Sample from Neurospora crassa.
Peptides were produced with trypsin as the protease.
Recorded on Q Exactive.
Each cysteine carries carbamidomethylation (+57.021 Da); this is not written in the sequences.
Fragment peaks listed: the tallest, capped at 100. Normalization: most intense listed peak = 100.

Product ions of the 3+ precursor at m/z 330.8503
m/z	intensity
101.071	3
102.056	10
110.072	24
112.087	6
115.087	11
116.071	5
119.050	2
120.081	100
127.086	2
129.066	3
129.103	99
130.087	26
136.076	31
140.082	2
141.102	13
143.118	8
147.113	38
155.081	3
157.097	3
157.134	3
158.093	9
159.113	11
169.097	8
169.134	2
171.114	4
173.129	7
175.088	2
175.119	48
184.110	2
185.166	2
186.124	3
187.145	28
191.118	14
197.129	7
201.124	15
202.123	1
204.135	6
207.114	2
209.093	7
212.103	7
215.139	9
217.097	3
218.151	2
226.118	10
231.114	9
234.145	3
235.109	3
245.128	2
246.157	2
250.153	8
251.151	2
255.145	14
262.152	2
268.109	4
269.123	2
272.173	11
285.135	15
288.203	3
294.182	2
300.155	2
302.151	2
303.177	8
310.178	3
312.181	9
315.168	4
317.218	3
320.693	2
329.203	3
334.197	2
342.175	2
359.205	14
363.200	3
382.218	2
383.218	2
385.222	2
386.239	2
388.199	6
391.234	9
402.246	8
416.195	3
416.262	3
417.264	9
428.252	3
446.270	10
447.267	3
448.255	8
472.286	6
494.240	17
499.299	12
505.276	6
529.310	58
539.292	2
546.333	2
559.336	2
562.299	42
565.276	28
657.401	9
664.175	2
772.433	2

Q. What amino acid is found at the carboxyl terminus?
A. That is arginine (R).

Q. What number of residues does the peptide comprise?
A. 9 amino acid residues.

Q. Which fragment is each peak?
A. {"y1 +R": 175.119, "y2 +P": 272.173, "y3 +S": 359.205, "y4 +L": 472.286, "y5 +G": 529.310, "y6 +K": 657.401, "y6²⁺": 329.203, "y7 +D": 772.433, "y1-NH3": 158.093, "y2-NH3": 255.145, "y3-NH3": 342.175, "y6-NH3²⁺": 320.693, "a2": 191.118, "KGLS internal": 386.239, "imm(R-NH3)": 112.087, "imm(F)": 120.081}

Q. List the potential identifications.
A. AFDKGLSPR
Probability: 99%
Lower-ranked matches: none